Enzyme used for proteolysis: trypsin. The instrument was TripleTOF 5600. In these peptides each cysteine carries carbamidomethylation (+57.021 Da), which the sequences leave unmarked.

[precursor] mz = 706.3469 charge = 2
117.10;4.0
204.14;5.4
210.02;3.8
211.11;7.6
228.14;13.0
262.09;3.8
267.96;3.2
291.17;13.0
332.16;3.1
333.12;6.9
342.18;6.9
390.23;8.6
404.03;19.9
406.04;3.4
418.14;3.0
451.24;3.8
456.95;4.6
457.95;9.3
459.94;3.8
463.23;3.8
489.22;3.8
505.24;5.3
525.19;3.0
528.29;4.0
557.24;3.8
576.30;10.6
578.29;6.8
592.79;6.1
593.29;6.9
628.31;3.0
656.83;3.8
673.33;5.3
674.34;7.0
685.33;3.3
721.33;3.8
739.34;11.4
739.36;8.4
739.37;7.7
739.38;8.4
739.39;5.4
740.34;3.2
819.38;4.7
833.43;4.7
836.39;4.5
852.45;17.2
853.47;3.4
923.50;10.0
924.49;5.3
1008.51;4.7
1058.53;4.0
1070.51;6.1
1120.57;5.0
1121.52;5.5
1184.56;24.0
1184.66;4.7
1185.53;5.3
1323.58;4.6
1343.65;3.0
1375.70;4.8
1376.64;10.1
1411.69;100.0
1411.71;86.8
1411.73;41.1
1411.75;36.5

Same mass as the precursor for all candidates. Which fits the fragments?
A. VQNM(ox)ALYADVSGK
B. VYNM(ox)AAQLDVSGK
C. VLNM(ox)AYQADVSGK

Candidate A. Series b and y, matched ions: 14 for A, 3 for B and 5 for C.

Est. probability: 99%
Peak annotations:
204.14 → y2
291.17 → y3
576.30 → y6
739.36 → y7
852.45 → y8
1070.51 → y10
1184.56 → y11
592.79 → y11 2+
228.14 → b2
342.18 → b3
489.22 → b4
673.33 → b6
836.39 → b7
1121.52 → b10
211.11 → b2-NH3
819.38 → b7-NH3
1411.69 → parent
332.16 → int(M(ox)AL)
593.29 → y11 2+ isotope